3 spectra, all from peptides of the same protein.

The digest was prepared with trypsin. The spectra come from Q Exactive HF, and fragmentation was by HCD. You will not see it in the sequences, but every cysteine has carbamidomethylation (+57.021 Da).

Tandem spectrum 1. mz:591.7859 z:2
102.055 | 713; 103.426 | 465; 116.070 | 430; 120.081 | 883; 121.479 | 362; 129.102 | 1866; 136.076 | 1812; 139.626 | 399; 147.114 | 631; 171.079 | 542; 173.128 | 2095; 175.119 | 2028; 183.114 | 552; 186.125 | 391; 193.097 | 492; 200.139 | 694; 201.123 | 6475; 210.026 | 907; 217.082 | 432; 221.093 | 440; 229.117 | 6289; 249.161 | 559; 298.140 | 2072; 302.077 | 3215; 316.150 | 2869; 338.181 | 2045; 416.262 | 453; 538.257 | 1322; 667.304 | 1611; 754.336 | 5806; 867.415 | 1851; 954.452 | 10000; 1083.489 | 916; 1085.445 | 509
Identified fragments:
102.055: imm(E)
136.076: imm(Y)
175.119: y1
201.123: a2
217.082: int(ES)
229.117: b2
298.140: b3-H2O
316.150: b3
338.181: y2
538.257: y4
667.304: y5
754.336: y6
867.415: y7
954.452: y8
1083.489: y9
Match: VESLSEAEYR
Probability: 0.99
Other possibilities: none in contention

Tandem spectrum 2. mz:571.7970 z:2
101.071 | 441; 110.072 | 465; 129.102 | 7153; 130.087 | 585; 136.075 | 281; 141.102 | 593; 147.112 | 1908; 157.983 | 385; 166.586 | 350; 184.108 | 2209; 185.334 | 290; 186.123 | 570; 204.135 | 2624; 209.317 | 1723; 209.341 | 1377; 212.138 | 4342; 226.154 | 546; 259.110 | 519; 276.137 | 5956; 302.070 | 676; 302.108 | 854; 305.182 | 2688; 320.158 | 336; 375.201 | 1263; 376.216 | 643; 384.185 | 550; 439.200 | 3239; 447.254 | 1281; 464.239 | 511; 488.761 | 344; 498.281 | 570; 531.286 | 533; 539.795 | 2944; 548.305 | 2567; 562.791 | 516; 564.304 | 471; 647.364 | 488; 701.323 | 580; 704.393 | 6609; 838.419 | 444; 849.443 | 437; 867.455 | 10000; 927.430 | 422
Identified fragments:
129.102: y1-H2O
130.087: y1-NH3
136.075: imm(Y)
147.112: y1
186.123: y2-H2O
204.135: y2
212.138: b2-CH4SO
259.110: b2-NH3
276.137: b2
305.182: y3
320.158: int(YGV)
375.201: b3-CH4SO
376.216: y4
384.185: b7(2+)
439.200: b3
447.254: y5
498.281: y10(2+)
531.286: y6-NH3
539.795: precursor-CH4SO(2+)
548.305: y6
562.791: precursor-H2O(2+)
647.364: y7
704.393: y8
838.419: b8
849.443: y9-H2O
867.455: y9
Match: M(ox)KYGVTAATGK
Probability: 0.99
Other possibilities: none in contention

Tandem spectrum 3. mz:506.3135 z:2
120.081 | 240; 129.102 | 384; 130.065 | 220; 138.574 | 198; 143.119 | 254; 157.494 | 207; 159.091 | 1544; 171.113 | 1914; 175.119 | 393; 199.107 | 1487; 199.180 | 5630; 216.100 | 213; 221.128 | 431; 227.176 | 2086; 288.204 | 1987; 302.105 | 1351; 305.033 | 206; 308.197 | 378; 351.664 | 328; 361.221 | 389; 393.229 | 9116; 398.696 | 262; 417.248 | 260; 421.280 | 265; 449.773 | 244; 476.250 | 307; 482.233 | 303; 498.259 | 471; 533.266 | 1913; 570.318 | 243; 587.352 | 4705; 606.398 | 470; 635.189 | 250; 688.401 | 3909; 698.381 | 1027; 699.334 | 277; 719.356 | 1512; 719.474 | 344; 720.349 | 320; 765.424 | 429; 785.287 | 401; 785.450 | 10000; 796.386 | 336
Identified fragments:
143.119: int(GI-CO)
171.113: int(GI)
175.119: y1
199.107: int(PT)
199.180: a2
227.176: b2
288.204: y2
393.229: y7(2+)
417.248: y3
449.773: y8(2+)
498.259: int(PTGIE)
587.352: y5
688.401: y6
785.450: y7
Match: ILPTGIEIR
Probability: 0.99
Other possibilities: none in contention

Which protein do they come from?
NAD(P)-dependent oxidoreductase (BSQ49_11065, A0A3S6QWX8, Liquorilactobacillus hordei).

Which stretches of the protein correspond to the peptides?
MKYGVTAATGK (1-11), ILPTGIEIR (42-50), VESLSEAEYR (220-229).

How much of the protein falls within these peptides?
The covered part amounts to 30 of 281 residues (11%).